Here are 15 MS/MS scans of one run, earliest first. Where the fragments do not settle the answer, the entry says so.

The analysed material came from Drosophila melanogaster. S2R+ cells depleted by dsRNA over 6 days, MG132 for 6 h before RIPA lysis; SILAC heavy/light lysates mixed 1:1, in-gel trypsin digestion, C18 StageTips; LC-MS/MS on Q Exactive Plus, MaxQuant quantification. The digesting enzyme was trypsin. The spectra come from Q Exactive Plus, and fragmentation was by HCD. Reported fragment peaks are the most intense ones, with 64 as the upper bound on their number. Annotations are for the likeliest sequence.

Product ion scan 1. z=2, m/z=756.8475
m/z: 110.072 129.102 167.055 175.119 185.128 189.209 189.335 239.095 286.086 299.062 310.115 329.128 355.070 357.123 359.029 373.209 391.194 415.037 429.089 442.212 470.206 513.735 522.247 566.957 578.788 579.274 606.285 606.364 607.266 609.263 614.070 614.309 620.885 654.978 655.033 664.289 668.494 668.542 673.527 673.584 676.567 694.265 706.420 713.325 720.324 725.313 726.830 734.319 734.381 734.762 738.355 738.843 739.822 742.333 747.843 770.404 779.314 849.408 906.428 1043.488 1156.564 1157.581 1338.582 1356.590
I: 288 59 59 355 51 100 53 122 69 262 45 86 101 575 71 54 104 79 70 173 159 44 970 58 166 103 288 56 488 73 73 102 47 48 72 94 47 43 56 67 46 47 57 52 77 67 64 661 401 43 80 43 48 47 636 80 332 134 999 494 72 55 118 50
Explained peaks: 110.07 H immonium | 175.12 y1 | 185.13 int AI | 286.09 b2 | 310.12 int HGD | 329.13 a3 | 357.12 b3 | 391.19 y3 | 442.21 a4 | 470.21 b4 | 513.74 y9-NH3^2+ | 522.25 y9^2+ | 578.79 y10^2+ | 579.27 a5 | 606.29 y5 | 607.27 b5 | 614.31 y11^2+ | 664.29 b6 | 734.38 y6 | 747.84 precursor-H2O^2+ | 779.31 b7 | 849.41 y7 | 906.43 y8 | 1043.49 y9 | 1156.56 y10 | 1338.58 b12
Suggested sequence: C(+125.05)GAIHGDKSQSER (0.99)
Measured neutral mass: 1511.680 Da

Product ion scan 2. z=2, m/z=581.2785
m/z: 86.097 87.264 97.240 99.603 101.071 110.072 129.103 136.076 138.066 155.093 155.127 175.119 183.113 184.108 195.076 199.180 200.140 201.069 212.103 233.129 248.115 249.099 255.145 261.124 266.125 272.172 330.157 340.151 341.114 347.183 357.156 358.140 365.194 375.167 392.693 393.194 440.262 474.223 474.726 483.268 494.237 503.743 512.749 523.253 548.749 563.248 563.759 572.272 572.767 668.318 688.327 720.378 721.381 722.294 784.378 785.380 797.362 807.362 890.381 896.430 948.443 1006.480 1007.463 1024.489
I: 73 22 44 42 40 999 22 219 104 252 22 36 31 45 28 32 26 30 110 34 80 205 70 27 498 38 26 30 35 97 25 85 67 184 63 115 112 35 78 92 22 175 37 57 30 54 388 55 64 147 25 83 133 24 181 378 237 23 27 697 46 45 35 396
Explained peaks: 101.07 Q immonium | 110.07 H immonium | 175.12 y1 | 248.12 b2-H2O | 249.10 b2-NH3 | 255.15 y2-NH3 | 266.13 b2 | 272.17 y2 | 347.18 b3-H2O | 365.19 b3 | 440.26 y4 | 494.24 b4 | 503.74 y8-H2O^2+ | 512.75 y8^2+ | 572.27 precursor-H2O^2+ | 572.77 precursor-NH3^2+ | 668.32 y5 | 722.29 b5 | 797.36 y6 | 890.38 b7 | 896.43 y7 | 1006.48 y8-H2O | 1007.46 y8-NH3 | 1024.49 y8
Suggested sequence: HQVEC(+125.05)PAPR (0.99)
Measured neutral mass: 1160.542 Da

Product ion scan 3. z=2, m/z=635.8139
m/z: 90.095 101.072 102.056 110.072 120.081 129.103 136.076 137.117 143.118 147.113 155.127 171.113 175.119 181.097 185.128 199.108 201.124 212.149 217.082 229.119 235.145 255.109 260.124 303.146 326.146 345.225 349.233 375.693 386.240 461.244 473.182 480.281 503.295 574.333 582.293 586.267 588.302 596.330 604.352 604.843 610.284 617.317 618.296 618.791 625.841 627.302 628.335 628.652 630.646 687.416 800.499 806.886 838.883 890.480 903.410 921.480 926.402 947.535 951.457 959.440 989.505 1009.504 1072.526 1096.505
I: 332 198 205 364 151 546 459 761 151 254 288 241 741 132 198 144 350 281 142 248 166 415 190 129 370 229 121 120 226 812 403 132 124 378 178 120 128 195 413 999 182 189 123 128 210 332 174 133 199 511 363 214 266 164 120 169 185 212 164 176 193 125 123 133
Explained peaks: 102.06 E immonium | 120.08 F immonium | 136.08 Y immonium | 175.12 y1 | 303.15 b2-NH3 | 345.23 y3 | 627.30 precursor-NH3^2+ | 926.40 b7 | 951.46 y8 | 1096.51 b9
Suggested sequence: YRSENFEAVR (0.90)
Measured neutral mass: 1269.613 Da

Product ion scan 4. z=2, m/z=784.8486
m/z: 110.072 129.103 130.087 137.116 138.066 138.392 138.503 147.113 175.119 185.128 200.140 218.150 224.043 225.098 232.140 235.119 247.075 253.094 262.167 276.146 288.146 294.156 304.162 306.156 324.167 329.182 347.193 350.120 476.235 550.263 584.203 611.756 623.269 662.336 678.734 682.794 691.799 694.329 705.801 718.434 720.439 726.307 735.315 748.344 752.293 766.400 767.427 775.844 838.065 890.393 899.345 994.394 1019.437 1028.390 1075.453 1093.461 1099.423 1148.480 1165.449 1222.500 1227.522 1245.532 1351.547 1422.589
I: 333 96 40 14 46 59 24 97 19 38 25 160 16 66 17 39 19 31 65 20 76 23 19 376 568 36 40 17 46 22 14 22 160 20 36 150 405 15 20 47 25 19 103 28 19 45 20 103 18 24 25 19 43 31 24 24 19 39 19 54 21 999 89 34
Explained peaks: 110.07 H immonium | 129.10 y1-H2O | 130.09 y1-NH3 | 147.11 y1 | 200.14 y2-H2O | 218.15 y2 | 225.10 int SH | 235.12 int HP | 306.16 b3-H2O | 324.17 b3 | 329.18 y3-H2O | 347.19 y3 | 476.24 y4 | 550.26 b5 | 584.20 int PEEC(+125.05) | 611.76 b10^2+ | 623.27 y10^2+ | 662.34 y6 | 682.79 y11-H2O^2+ | 691.80 y11^2+ | 726.31 y12-H2O^2+ | 735.32 y12^2+ | 775.84 precursor-H2O^2+ | 890.39 y7 | 994.39 b8 | 1019.44 y8 | 1075.45 b9-H2O | 1093.46 b9 | 1148.48 y9 | 1222.50 b10 | 1227.52 y10-H2O | 1245.53 y10 | 1351.55 b11 | 1422.59 b12
Suggested sequence: VSHPEEC(+125.05)SVEEAK (0.99)
Measured neutral mass: 1567.683 Da

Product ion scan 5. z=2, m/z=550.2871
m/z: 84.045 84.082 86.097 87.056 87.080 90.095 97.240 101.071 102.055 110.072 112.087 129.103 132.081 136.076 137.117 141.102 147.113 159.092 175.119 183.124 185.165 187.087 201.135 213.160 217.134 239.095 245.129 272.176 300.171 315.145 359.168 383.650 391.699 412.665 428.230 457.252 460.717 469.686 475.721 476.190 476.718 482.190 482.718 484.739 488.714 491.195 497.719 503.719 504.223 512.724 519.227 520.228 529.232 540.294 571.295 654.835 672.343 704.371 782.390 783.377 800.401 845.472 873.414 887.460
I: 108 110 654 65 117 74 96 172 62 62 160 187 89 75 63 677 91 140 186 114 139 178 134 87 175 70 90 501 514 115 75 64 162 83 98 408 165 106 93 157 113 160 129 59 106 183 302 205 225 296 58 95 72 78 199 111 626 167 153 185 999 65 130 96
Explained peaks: 84.05 Q-NH3 immonium | 86.10 L/I immonium | 87.06 N immonium | 101.07 Q immonium | 112.09 R-NH3 immonium | 159.09 W immonium | 175.12 y1 | 272.18 a2 | 300.17 b2 | 315.15 int WQ | 391.70 y7-H2O^2+ | 428.23 b3 | 457.25 y4 | 484.74 y8-H2O^2+ | 571.30 y5 | 672.34 y6 | 782.39 y7-H2O | 783.38 y7-NH3 | 800.40 y7
Suggested sequence: LWQTNPNAR (0.99)
Measured neutral mass: 1098.560 Da

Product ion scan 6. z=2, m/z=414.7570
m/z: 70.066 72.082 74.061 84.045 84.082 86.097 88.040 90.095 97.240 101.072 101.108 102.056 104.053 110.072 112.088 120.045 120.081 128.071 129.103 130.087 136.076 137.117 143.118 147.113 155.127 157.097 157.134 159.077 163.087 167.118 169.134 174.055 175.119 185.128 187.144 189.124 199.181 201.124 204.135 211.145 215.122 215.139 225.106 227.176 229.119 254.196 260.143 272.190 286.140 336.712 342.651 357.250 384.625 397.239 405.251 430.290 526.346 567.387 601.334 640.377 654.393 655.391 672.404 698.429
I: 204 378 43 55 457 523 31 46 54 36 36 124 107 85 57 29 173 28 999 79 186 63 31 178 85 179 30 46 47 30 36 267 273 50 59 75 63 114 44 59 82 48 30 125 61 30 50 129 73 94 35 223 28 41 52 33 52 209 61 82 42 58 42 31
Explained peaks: 72.08 V immonium | 86.10 L/I immonium | 88.04 D immonium | 112.09 R-NH3 immonium | 143.12 a2 | 175.12 y1 | 272.19 y4^2+ | 286.14 b3 | 430.29 y3 | 526.35 y4-NH3 | 654.39 b6
Suggested sequence: GLDIVRR (0.70)
Measured neutral mass: 827.499 Da

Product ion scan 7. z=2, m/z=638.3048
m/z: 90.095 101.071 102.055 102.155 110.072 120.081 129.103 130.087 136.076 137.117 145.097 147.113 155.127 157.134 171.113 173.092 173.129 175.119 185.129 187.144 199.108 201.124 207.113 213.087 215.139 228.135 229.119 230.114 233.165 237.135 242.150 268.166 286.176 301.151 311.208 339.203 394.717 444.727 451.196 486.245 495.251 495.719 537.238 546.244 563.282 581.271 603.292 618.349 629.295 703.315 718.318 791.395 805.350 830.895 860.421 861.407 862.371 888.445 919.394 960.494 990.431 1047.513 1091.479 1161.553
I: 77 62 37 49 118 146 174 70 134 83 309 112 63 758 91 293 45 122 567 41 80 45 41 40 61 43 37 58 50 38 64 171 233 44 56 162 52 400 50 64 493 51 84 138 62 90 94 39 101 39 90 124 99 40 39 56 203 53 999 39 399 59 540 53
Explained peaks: 145.10 int TA-CO | 157.13 a2 | 173.09 int TA | 173.13 int SL-CO | 175.12 y1 | 185.13 b2 | 187.14 int IT-CO | 201.12 int SL | 215.14 int IT | 230.11 int TAG | 268.17 b3-H2O | 286.18 b3 | 339.20 b4-H2O | 451.20 y8-H2O^2+ | 495.72 y9^2+ | 537.24 y10-H2O^2+ | 546.24 y10^2+ | 603.29 y4 | 629.30 precursor-H2O^2+ | 718.32 y5 | 805.35 y6 | 862.37 y7 | 919.39 y8 | 990.43 y9 | 1091.48 y10
Suggested sequence: AITAGGSDC(+125.05)SLR (0.99)
Measured neutral mass: 1274.595 Da

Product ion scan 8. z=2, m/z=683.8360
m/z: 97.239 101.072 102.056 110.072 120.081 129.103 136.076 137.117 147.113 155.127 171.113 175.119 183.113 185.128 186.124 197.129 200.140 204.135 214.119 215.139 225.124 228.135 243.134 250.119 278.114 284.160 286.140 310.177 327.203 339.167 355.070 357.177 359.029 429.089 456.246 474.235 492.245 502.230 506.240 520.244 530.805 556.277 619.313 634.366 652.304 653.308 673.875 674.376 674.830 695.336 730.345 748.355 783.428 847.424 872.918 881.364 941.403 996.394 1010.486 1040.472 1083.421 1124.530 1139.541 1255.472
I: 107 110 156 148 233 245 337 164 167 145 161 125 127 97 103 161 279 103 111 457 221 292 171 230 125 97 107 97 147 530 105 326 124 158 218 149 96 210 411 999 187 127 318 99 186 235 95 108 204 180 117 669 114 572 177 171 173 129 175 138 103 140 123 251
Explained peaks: 102.06 a1 | 129.10 y1-H2O | 136.08 Y immonium | 147.11 y1 | 197.13 int VP | 200.14 int LN-CO | 215.14 a2 | 225.12 b2-H2O | 228.14 int LN | 243.13 b2 | 250.12 int NY-CO | 278.11 int NY | 339.17 b3-H2O | 357.18 b3 | 456.25 y4-CH4SO | 492.25 a4 | 502.23 b4-H2O | 520.24 b4 | 619.31 b5 | 674.83 precursor-H2O^2+ | 730.35 b6-H2O | 748.36 b6 | 783.43 y7-CH4SO | 847.42 b7 | 1010.49 y8 | 1124.53 y9
Suggested sequence: ELNYVEVPM(+15.99)EK (0.99)
Measured neutral mass: 1365.657 Da
Probable co-eluting peptide: IGDSDC(+125.05)FPM(+15.99)SR [z=2] - 171.11 b2 | 175.12 y1 | 286.14 b3 | 506.24 y4 | 653.31 y5 | 881.36 y6 | 996.39 y7 | 1083.42 y8 | 1255.47 y10

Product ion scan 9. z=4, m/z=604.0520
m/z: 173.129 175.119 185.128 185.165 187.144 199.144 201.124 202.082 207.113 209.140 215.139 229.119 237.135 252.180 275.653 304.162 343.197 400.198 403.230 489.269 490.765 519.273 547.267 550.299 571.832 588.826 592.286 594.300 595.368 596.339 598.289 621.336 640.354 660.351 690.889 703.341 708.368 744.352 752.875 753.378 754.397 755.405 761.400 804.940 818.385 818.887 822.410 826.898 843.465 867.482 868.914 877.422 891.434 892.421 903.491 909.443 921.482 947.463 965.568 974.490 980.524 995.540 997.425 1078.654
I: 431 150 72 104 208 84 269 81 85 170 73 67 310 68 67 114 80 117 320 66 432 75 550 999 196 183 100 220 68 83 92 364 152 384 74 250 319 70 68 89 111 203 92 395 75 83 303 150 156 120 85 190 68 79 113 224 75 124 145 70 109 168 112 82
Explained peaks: 175.12 y1 | 187.14 int IT-CO | 201.12 int VE-CO | 202.08 int SN | 209.14 a2 | 215.14 int IT | 229.12 int VE | 237.14 b2 | 275.65 y4^2+ | 304.16 y2 | 400.20 b3 | 403.23 y3 | 519.27 a4 | 547.27 b4 | 550.30 y4 | 598.29 b16^3+ | 621.34 y5 | 660.35 b5 | 703.34 b12^2+ | 708.37 y6 | 752.88 b13^2+ | 753.38 b13^2+ 13C | 761.40 b6 | 818.39 y15-NH3^2+ | 818.89 y15-NH3^2+ 13C | 822.41 y7 | 826.90 y15^2+ | 868.91 y16-NH3^2+ | 877.42 y16^2+ | 891.43 y8-H2O | 892.42 y8-NH3 | 909.44 y8 | 947.46 b8
Suggested sequence: HVYFITGESKDQVSNSAFVER (0.99)
Measured neutral mass: 2412.179 Da

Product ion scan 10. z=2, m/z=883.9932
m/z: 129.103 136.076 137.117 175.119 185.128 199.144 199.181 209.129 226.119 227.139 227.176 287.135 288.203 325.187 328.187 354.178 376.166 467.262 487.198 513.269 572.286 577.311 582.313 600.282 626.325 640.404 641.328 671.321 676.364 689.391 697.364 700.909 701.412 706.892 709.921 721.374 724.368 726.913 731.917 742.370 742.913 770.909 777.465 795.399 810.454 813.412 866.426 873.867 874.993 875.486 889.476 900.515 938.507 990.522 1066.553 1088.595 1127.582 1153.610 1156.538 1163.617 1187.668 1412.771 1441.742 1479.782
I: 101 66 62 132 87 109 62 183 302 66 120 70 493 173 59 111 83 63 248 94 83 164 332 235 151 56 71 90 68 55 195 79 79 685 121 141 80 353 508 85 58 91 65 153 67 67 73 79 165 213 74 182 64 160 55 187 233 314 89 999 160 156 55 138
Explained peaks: 175.12 y1 | 199.18 a2 | 227.18 b2 | 288.20 y2 | 640.40 b6 | 676.36 y6 | 721.37 y13^2+ | 770.91 y14^2+ | 777.47 b7 | 874.99 precursor-H2O^2+ | 875.49 precursor-NH3^2+ | 889.48 y8 | 990.52 y9 | 1127.58 y10 | 1441.74 y13 | 1479.78 b14
Suggested sequence: LLVSNLHTNVTTADIR (0.99)
Measured neutral mass: 1765.972 Da

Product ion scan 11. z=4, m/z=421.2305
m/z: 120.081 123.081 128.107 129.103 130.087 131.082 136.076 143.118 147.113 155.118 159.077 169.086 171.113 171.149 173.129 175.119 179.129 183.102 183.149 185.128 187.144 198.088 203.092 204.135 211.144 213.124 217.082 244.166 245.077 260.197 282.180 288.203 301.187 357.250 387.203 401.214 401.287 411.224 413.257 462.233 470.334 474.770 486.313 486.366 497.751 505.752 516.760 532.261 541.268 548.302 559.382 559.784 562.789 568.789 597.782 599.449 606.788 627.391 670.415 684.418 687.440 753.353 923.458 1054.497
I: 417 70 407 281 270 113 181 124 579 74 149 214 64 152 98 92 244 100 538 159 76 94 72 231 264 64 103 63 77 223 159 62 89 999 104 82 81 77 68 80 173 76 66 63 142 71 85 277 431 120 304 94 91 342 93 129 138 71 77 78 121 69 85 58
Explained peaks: 129.10 y1-H2O | 130.09 y1-NH3 | 131.08 a2 | 147.11 y1 | 159.08 b2 | 179.13 y3^2+ | 198.09 b3-H2O | 260.20 y2 | 301.19 y5^2+ | 357.25 y3 | 470.33 y4 | 497.75 b10^2+ | 532.26 b11-H2O^2+ | 541.27 b11^2+ | 597.78 b12-H2O^2+ | 606.79 b12^2+
Suggested sequence: ASGLDKHGLDSMLPIK (0.90)
Measured neutral mass: 1680.893 Da

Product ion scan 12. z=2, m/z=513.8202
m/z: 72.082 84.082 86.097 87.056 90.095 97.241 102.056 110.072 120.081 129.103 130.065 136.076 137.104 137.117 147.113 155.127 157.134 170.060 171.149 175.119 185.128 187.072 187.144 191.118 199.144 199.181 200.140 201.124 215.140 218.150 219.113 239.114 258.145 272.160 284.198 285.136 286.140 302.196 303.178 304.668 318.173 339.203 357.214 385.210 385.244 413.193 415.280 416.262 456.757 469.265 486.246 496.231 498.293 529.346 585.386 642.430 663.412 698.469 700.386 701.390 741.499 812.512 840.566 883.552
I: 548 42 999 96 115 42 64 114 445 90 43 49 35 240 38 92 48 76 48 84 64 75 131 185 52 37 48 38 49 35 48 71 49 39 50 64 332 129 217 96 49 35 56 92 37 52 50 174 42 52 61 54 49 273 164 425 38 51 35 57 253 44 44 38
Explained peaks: 72.08 V immonium | 86.10 L/I immonium | 171.15 int VV-CO | 175.12 y1 | 187.07 b2 | 199.14 int VV | 258.15 a3 | 284.20 int LLG | 286.14 b3 | 303.18 y3 | 357.21 a4 | 385.21 b4 | 416.26 y4 | 498.29 b5 | 529.35 y5 | 642.43 y6 | 741.50 y7 | 840.57 y8
Suggested sequence: ADVVLLLGAR (0.99)
Measured neutral mass: 1025.626 Da

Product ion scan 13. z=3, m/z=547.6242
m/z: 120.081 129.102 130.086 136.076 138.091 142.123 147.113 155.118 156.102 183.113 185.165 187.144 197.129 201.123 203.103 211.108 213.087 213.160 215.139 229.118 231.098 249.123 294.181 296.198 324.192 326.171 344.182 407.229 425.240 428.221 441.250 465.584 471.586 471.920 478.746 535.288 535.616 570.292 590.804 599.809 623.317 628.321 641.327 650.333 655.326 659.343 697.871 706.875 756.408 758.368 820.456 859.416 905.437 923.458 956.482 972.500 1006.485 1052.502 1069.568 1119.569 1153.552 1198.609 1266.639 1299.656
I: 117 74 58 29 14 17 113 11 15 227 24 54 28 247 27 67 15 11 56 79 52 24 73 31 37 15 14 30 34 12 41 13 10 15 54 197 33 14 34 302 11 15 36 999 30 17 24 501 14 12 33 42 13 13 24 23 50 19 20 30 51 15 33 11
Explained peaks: 120.08 F immonium | 129.10 y1-H2O | 130.09 y1-NH3 | 147.11 y1 | 185.17 int VI-CO | 187.14 int IT-CO | 197.13 int IT-H2O | 201.12 a2 | 203.10 int TE-CO | 211.11 b2-H2O | 213.09 int TE-H2O | 213.16 int VI | 215.14 int IT | 229.12 b2 | 231.10 int TE | 294.18 y2 | 324.19 b3-H2O | 326.17 int ITE-H2O | 344.18 int ITE | 425.24 b4-H2O | 428.22 y6^2+ | 441.25 y3 | 471.59 y11^3+ | 471.92 y11^3+ 13C | 478.75 y7^2+ | 535.29 y8^2+ | 570.29 y4 | 590.80 y9-H2O^2+ | 599.81 y9^2+ | 641.33 y10-H2O^2+ | 650.33 y10^2+ | 697.87 y11-H2O^2+ | 706.88 y11^2+ | 756.41 y12^2+ | 956.48 y7 | 1069.57 y8 | 1198.61 y9 | 1299.66 y10
Suggested sequence: EVITEITREEFFK (0.99)
Measured neutral mass: 1639.851 Da

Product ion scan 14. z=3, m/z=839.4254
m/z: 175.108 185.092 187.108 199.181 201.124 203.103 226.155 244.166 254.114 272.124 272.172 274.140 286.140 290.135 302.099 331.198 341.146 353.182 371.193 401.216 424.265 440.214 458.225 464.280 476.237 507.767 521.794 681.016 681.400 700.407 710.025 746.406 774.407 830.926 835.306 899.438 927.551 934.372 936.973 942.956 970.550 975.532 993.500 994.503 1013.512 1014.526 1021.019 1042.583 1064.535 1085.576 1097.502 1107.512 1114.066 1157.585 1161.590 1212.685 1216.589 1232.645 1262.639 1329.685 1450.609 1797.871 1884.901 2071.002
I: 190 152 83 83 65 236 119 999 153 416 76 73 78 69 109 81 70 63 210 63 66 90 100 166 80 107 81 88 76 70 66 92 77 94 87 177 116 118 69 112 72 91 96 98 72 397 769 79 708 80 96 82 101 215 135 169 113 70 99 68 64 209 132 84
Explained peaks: 175.11 a2 | 185.09 b2-H2O | 187.11 int SV | 201.12 int IS | 203.10 b2 | 226.16 y2-H2O | 244.17 y2 | 272.12 b3-H2O | 274.14 int SVS | 290.14 b3 | 371.19 b4-H2O | 458.23 b5-H2O | 476.24 b5 | 746.41 y7 | 936.97 y16^2+ | 1021.02 y18^2+ | 1064.54 y19^2+ | 1114.07 y20^2+ | 1157.59 y21^2+ | 1216.59 y10 | 1329.69 y11
Suggested sequence: TTSVSPANTTNLLC(+125.05)EISATKDPK (0.90)
Measured neutral mass: 2515.254 Da

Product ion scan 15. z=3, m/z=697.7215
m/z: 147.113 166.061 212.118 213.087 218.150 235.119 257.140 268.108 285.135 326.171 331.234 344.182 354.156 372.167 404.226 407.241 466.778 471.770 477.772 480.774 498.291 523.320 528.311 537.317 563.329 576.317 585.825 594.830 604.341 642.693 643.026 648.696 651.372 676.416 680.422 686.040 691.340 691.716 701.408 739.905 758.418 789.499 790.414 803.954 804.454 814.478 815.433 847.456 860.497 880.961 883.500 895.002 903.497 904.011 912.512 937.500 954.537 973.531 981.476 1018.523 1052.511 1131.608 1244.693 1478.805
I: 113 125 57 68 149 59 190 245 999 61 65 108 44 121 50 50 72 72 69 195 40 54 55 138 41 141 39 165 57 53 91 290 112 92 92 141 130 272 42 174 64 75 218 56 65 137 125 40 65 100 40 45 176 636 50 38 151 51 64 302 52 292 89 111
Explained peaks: 147.11 y1 | 218.15 y2 | 235.12 int PH | 257.14 a2 | 285.14 b2 | 331.23 y3 | 354.16 b3-H2O | 372.17 b3 | 471.77 b8-H2O^2+ | 480.77 b8^2+ | 528.31 b9-H2O^2+ | 537.32 b9^2+ | 576.32 y5 | 585.83 b10-H2O^2+ | 594.83 b10^2+ | 648.70 y17^3+ | 651.37 b11^2+ | 691.34 y6 | 691.72 precursor-H2O^3+ | 739.91 y13^2+ | 758.42 b13^2+ | 790.41 y7 | 803.95 y14^2+ | 804.45 y14^2+ 13C | 815.43 b14^2+ | 847.46 b7 | 860.50 y15^2+ | 880.96 b15^2+ | 895.00 y16-H2O^2+ | 903.50 y8 | 904.01 y16^2+ | 937.50 b16^2+ | 1018.52 y9 | 1131.61 y10 | 1244.69 y11 | 1478.81 y13
Suggested sequence: FHSLKPHLLDIVDNMLAK (0.99)
Measured neutral mass: 2090.143 Da